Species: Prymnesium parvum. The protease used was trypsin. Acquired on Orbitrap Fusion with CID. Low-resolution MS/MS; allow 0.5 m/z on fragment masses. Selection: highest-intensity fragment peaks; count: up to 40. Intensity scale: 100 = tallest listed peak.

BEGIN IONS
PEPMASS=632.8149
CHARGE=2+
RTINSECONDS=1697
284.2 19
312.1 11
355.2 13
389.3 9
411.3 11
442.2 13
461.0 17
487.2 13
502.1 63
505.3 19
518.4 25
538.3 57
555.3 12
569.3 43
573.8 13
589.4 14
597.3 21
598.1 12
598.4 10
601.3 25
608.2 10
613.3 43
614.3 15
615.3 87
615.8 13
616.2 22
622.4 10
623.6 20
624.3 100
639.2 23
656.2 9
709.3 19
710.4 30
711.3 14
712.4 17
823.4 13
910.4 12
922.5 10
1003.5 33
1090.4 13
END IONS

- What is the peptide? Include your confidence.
    APADSLATPHER | very strong, 99%

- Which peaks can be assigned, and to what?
  y4 = 538.3, y5 = 639.2, y6 = 710.4, y7 = 823.4, y8 = 910.4, y11++ = 597.3, b4 = 355.2, b5 = 442.2, b6 = 555.3, y5-NH3 = 622.4, b8-H2O = 709.3, precursor-H2O++ = 624.3, y6 13C = 711.3

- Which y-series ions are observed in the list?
  y4, y5, y6, y7, y8 and y11.

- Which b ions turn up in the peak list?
  b4, b5 and b6.

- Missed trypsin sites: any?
  Zero missed sites.

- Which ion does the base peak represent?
  The ion precursor-H2O++ accounts for m/z 624.3: the whole peptide after loss of water.